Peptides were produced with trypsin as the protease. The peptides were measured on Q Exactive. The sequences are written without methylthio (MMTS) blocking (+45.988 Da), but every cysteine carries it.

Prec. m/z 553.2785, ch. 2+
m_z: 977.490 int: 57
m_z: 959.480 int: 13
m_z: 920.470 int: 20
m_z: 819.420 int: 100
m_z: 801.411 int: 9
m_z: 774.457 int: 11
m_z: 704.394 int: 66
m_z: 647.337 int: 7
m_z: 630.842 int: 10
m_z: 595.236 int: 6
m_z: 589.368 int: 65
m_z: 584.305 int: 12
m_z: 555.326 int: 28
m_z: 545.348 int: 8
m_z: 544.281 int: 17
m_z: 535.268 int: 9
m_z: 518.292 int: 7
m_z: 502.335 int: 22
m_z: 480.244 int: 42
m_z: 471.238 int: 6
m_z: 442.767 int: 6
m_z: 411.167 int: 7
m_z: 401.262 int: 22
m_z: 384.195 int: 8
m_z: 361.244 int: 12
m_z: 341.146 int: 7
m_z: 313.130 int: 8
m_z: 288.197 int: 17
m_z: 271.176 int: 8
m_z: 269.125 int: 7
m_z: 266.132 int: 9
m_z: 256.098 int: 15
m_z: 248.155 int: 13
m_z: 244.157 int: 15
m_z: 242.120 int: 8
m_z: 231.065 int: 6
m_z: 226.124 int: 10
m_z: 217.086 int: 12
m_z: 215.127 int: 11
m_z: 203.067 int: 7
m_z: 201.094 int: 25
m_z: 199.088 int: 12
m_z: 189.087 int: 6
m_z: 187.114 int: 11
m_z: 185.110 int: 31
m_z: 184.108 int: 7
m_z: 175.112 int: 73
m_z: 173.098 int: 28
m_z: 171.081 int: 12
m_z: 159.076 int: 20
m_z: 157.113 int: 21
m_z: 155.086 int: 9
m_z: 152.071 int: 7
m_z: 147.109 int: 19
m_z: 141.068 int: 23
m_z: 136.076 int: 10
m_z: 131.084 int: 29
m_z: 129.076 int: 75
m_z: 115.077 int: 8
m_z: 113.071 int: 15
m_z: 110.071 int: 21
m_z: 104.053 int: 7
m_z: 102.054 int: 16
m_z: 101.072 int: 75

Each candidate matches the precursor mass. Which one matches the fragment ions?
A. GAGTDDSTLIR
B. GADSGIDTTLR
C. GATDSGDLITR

Option A, GAGTDDSTLIR. How many b and y ions match? 6 for A, 1 for B and 2 for C.

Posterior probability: 99%
Peaks accounted for: 819.420 is y7, 101.072 is a2, 704.394 is y6, 589.368 is y5, 977.490 is y9, 480.244 is y9-18^2, 502.335 is y4, 920.470 is y8, 959.480 is y9-18, 801.411 is y7-18, 271.176 is y2-17, 269.125 is b4-18